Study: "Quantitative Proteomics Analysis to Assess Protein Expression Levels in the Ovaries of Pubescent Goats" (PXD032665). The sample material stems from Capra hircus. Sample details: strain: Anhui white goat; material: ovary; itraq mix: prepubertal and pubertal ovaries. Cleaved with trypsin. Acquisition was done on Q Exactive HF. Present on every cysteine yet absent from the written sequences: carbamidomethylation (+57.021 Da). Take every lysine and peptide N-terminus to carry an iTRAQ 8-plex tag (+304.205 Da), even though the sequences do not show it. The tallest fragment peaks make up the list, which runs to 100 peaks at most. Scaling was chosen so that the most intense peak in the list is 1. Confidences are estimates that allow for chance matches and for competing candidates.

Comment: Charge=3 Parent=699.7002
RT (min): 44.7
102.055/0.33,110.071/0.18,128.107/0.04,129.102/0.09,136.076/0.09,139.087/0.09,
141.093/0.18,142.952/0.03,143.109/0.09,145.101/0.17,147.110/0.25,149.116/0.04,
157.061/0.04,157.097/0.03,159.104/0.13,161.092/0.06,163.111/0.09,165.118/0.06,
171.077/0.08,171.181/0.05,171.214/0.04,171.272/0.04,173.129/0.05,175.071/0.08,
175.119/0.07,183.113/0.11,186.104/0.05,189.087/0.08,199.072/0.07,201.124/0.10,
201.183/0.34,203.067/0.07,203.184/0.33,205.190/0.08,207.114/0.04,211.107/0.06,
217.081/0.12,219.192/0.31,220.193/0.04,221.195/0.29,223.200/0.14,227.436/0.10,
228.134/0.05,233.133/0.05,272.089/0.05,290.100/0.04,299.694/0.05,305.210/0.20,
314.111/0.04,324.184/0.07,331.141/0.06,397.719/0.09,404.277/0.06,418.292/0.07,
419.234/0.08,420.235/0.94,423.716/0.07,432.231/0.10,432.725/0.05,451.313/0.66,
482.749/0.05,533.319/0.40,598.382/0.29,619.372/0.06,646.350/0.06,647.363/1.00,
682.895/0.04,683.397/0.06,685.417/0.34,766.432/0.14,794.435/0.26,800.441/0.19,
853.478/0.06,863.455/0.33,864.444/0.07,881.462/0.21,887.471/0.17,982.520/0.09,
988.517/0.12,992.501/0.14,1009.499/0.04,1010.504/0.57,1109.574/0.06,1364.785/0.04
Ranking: {"DINFSEVTSN(+0.98)SFK": 0.99}
Modified residues: deamidation on N10; Chemical formula: C79[13C]14H145N21[15N]2O31; Calculated mass: 2096.0887 Da; Backbone bonds with an ion: 12 of 12
Peaks accounted for: 647.363: b3, 420.235: b1, 451.313: y1, 1010.504: b6, 533.319: b2, 685.417: y3, 102.055: E immonium, 863.455: b5-H2O, 598.382: y2, 794.435: b4, 881.462: b5, 305.210: cleaved tag, 800.441: y4, 887.471: y5, 766.432: a4, 992.501: b6-H2O, 988.517: y6, 217.081: internal SE, 183.113: internal VT-H2O, 201.124: internal VT, 189.087: internal TS, 199.072: internal SE-H2O, 864.444: b5-NH3, 619.372: a3, 1109.574: b7, 161.092: internal TS-CO, 299.694: y2^2+, 173.129: internal VT-CO, 228.134: internal IN